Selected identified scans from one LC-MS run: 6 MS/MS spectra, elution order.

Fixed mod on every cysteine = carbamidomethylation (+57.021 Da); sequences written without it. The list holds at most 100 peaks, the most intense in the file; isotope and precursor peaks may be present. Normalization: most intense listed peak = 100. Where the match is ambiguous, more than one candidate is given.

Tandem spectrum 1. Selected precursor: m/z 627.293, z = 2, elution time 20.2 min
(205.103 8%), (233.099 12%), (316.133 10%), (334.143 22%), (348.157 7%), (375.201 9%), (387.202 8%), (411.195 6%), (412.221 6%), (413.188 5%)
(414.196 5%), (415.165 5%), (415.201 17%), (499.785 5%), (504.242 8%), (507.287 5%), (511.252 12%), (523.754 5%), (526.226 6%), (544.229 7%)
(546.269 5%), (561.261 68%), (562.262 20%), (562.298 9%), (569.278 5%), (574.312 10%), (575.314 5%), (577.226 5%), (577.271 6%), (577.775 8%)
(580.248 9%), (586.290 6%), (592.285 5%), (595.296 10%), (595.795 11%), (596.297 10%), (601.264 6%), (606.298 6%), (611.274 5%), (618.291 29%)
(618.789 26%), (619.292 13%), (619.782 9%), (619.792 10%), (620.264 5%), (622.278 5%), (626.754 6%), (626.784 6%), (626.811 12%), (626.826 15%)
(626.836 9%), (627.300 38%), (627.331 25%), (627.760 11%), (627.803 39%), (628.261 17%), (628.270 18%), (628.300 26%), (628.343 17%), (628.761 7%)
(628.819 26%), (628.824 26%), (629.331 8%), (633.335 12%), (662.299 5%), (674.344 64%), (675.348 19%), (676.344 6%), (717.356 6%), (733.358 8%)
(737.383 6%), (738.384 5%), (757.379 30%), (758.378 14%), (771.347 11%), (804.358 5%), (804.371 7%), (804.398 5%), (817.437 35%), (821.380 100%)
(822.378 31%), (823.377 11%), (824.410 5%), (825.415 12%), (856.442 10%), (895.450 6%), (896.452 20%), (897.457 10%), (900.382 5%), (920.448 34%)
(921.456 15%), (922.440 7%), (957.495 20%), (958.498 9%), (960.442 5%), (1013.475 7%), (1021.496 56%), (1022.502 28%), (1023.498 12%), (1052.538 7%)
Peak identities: 821.380 y7+, 561.261 y5+, 674.344 y6+, 1021.496 y9+, 627.803 parent++ isotope, 627.300 parent++, 920.448 y8+, 822.378 y7+ isotope, 757.379 y7-CH4SO+, 618.291 parent-H2O++, 1022.502 y9+ isotope, 628.300 parent++ 2nd isotope, 618.789 parent-H2O++ isotope, 334.143 b3+, 562.262 y5+ isotope, 957.495 y9-CH4SO+, 675.348 y6+ isotope, 415.201 b4-H2O+, 921.456 y8+ isotope, 758.378 y7-CH4SO+ isotope, 619.292 parent-H2O++ 2nd isotope, 233.099 b2+, 1023.498 y9+ 2nd isotope, 511.252 y9++, 823.377 y7+ 2nd isotope, 595.795 parent-CH4SO++ isotope, 596.297 parent-CH4SO++ 2nd isotope, 316.133 b3-H2O+, 595.296 parent-CH4SO++, 619.792 parent-H2O++ 3rd isotope, 375.201 y3+, 958.498 y9-CH4SO+ isotope, 580.248 b5+, 504.242 y4+, 629.331 b6-CH4SO+, 205.103 a2+, 544.229 y5-NH3+, 348.157 internal TVM[Oxidation], 411.195 y7++, 414.196 internal LGEN, 804.358 y7-NH3+
Rank 1: TMTVM[Oxidation]LGENNK
Confidence: near certain
Elemental formula: C50H88N14O19S2 | Intensity explained: 62% | Neutral mass: 1252.571 Da

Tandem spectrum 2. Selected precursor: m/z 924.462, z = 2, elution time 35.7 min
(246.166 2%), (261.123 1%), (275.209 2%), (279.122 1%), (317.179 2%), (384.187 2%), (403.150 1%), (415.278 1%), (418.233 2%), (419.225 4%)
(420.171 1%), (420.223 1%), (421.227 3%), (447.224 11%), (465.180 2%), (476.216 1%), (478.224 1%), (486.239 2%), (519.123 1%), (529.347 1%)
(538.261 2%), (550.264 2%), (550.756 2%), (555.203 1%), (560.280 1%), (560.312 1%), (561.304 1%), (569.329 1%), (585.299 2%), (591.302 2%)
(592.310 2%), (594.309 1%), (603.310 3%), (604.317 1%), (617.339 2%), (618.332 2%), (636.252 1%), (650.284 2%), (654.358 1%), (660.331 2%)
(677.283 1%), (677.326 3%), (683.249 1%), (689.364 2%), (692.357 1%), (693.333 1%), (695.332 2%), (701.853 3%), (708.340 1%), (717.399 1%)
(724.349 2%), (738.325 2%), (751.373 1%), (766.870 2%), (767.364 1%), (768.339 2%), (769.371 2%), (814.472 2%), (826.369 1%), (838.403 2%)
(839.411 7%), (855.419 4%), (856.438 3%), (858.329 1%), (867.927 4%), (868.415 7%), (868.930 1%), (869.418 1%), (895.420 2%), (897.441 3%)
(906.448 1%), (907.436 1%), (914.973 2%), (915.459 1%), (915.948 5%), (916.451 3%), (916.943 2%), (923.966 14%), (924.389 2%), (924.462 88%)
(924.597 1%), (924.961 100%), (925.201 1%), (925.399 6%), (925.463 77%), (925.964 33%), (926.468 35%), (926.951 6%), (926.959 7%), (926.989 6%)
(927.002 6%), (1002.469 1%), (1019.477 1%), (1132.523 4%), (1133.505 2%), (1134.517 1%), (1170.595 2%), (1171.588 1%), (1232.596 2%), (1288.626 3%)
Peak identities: 924.961 parent++ isotope, 924.462 parent++, 925.463 parent++ 2nd isotope, 925.964 parent++ 3rd isotope, 447.224 b4+, 839.411 y14++, 915.948 parent-NH3++, 867.927 y15++, 1132.523 y9+, 855.419 y7+, 916.451 parent-NH3++ isotope, 1288.626 y11+, 591.302 y5+, 275.209 y2+, 838.403 y7-NH3+, 617.339 b6+, 560.312 b5+, 692.357 y6+, 915.459 parent-H2O++
Rank 1: IGFELGVNYYTSNDKK
Confidence: near certain
Elemental formula: C84H126N20O27 | Intensity explained: 62% | Neutral mass: 1846.909 Da

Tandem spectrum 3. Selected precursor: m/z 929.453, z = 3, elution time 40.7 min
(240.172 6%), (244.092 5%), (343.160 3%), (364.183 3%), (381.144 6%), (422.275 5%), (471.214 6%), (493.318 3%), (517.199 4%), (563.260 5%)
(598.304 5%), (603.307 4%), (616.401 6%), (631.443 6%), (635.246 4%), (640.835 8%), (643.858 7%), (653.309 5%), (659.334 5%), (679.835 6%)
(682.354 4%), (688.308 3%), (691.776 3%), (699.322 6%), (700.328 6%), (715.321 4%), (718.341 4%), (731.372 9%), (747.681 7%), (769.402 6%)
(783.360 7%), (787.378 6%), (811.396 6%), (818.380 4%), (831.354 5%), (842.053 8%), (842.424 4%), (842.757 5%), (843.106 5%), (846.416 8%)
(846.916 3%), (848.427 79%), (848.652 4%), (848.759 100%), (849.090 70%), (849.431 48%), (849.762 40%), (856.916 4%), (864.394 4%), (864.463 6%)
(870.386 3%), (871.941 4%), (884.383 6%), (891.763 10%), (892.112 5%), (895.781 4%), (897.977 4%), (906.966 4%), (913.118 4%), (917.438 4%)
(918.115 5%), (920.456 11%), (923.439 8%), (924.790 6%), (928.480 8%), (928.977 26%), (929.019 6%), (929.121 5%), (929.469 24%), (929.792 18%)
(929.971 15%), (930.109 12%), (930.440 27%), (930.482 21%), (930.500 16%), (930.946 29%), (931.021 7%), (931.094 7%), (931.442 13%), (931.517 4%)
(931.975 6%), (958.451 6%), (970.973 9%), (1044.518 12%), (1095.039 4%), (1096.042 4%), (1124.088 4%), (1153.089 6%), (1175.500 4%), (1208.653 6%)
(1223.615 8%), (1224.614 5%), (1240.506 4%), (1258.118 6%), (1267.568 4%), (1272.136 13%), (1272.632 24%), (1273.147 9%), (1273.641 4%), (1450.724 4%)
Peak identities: 848.759 y23+++ isotope, 848.427 y23+++, 849.090 y23+++ 2nd isotope, 849.431 y23+++ 3rd isotope, 1272.632 y23++ isotope, 1272.136 y23++, 1044.518 y18++, 970.973 y17++, 846.416 b8+, 1223.615 y22++, 923.439 parent-H2O+++, 381.144 b4-NH3+, 699.322 b7+, 244.092 b2+, 422.275 y3+, 1095.039 y19++, 906.966 y16++, 493.318 y4+
Rank 1: NEPGSITFQADEVNVGYLETEAFKK
Confidence: very likely
Elemental formula: C124H188N30O43 | Intensity explained: 40% | From protein: UDP-N-acetylglucosamine 1-carboxyvinyltransferase (murA, A0ABY0M0L1) | Neutral mass: 2785.337 Da

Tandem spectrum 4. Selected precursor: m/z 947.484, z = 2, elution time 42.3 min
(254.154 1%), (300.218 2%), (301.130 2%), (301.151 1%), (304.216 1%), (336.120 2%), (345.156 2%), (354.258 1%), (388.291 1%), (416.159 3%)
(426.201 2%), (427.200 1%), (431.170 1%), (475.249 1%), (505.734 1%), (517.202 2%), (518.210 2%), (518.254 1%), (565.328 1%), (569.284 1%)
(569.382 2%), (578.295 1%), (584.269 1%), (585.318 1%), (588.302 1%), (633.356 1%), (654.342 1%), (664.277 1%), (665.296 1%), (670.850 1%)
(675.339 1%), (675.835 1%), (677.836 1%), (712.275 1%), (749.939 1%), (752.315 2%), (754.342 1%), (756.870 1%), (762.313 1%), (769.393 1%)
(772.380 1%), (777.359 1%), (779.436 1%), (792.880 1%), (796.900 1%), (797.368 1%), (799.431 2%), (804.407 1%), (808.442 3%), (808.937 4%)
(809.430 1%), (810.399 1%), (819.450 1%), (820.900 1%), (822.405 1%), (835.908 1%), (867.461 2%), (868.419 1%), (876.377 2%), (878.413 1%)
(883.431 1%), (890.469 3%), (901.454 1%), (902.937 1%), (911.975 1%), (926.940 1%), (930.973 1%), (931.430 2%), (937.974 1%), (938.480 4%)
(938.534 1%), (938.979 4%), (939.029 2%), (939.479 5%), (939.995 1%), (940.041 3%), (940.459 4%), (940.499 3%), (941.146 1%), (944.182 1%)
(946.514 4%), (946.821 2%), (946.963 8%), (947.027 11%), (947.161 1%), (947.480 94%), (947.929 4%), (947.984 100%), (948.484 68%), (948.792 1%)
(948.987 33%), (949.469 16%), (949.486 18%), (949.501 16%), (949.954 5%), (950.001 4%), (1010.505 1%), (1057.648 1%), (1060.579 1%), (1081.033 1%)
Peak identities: 939.479 parent-H2O++ 2nd isotope, 808.937 y14++ isotope, 938.480 parent-H2O++, 938.979 parent-H2O++ isotope, 808.442 y14++, 416.159 b3+, 517.202 b4+, 799.431 y14-H2O++, 664.277 b5+, 810.399 b14++, 388.291 y3+
Rank 1: DYHTFSLDALVDELKK
Confidence: very likely
Elemental formula: C86H132N20O28 | Intensity explained: 6% | Neutral mass: 1892.953 Da

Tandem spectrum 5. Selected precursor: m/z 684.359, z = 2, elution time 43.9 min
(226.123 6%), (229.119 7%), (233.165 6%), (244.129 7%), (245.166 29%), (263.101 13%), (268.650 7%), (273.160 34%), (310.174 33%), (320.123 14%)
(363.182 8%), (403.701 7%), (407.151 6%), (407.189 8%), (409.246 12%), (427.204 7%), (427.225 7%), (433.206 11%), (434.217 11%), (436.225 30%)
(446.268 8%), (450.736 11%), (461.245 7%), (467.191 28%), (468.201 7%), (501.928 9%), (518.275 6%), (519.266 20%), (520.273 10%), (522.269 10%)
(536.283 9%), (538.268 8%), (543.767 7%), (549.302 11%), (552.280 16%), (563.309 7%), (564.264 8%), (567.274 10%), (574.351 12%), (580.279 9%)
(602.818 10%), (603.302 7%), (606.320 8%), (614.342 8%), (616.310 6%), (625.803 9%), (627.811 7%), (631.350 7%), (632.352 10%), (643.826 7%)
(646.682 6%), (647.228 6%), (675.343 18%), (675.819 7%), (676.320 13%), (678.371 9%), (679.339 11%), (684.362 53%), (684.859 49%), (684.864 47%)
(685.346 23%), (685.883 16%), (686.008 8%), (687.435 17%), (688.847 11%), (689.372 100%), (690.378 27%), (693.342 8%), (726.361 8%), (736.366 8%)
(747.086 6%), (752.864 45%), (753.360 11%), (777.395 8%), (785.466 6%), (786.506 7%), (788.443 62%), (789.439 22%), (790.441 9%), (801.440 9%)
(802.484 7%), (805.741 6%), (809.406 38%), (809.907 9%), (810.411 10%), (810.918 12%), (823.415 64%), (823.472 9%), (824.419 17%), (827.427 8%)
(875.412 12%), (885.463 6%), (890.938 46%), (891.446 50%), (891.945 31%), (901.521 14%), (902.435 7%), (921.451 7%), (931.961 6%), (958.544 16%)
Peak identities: 689.372 y7+, 788.443 y8+, 684.362 parent++, 684.859 parent++ isotope, 684.864 parent++ isotope, 467.191 b4+, 690.378 y7+ isotope, 519.266 y5+, 675.343 parent-H2O++, 552.280 a5+, 958.544 y10+, 901.521 y9+, 320.123 internal DFG, 263.101 b2+, 679.339 b6+, 433.206 internal DFGI, 520.273 y5+ isotope, 632.352 y6+, 580.279 b5+, 363.182 y3+, 736.366 b7+
Rank 1: FDFGIVGLGVMGR
Confidence: near certain
Elemental formula: C63H98N16O16S | Intensity explained: 35% | Neutral mass: 1366.703 Da

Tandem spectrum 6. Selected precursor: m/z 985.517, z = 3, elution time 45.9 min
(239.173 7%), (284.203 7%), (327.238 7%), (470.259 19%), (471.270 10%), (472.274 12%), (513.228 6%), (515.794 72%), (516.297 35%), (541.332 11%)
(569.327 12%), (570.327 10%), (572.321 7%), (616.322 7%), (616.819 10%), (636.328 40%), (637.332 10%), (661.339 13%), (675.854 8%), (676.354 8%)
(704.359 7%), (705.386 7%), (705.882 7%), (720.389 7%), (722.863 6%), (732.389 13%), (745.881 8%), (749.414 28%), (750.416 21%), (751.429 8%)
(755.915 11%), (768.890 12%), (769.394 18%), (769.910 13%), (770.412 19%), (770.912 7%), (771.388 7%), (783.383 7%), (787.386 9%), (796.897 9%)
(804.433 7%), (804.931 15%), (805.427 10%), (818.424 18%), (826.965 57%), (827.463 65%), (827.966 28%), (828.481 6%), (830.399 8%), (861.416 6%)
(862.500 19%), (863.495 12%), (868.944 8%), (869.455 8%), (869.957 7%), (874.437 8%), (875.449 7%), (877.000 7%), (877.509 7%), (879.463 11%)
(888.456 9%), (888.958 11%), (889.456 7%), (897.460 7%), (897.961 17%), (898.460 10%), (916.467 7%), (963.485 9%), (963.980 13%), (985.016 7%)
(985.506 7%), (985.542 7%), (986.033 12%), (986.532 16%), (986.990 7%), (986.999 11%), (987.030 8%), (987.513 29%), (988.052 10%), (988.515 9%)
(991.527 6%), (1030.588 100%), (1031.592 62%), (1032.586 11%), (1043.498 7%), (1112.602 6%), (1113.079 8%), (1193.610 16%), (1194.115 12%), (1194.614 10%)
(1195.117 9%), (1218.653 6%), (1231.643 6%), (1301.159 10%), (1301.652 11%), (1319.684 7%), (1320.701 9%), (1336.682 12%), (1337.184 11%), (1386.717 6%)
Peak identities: 1030.588 y10+, 515.794 y10++, 1031.592 y10+ isotope, 636.328 y6+, 516.297 y10++ isotope, 749.414 y7+, 750.416 y7+ isotope, 862.500 y8+, 470.259 b5+, 818.424 b14++, 769.394 b13++ isotope, 1193.610 y21++, 732.389 b7+, 768.890 b13++, 1194.115 y21++ isotope, 569.327 b6+, 888.958 b16-NH3++, 541.332 a6+, 637.332 y6+ isotope, 1194.614 y21++ 2nd isotope, 888.456 b16-H2O++, 1195.117 y21++ 3rd isotope, 676.354 b12++ isotope, 675.854 b12++, 868.944 b15++, 1319.684 y13+, 889.456 b16-NH3++ isotope, 897.460 b16++, 1218.653 y12+
Rank 1: LAVADVYNQTFKWVTGMPALLTSATTR
Confidence: near certain
Elemental formula: C134H212N34O39S | Intensity explained: 44% | Neutral mass: 2953.529 Da

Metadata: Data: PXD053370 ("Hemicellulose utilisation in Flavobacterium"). The specimen is from Flavobacterium sp. F52. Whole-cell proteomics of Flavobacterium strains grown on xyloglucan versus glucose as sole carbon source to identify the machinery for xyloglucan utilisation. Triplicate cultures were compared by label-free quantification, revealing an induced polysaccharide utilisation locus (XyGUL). Recorded for this sample: strain: DSM2064 (UW101); material: whole cells; medium: minimal A medium with xyloglucan. Proteins were digested with trypsin. Measured on Orbitrap Fusion.